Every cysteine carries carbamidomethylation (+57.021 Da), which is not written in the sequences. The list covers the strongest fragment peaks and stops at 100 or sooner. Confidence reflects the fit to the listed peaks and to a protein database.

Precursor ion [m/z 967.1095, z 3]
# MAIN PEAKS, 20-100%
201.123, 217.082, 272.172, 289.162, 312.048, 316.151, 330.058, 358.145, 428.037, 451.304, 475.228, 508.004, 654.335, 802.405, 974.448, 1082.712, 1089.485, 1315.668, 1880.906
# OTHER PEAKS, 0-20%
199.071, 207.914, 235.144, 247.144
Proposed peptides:
1. SEVFVVEQQCVYQDVDGDDLVGENR: 0.90
Mods: only the fixed ones; Calculated mass: 2898.2978 Da; Cleavages seen: 7 of 24; Measured neutral mass: 2898.307 Da; Order not fixed by the main ion series: S1-E2, F4-V15, G17-D18, D19-V21, G22-E23, N24-R25
Labelled peaks: y9+ 974.448 | y4+ 475.228 | y10+ 1089.485 | y2+ 289.162 | b2+ 217.082 | y7+ 802.405 | b3+ 316.151 | internal VF 247.144 | b2-H2O+ 199.071

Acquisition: enzyme=trypsin.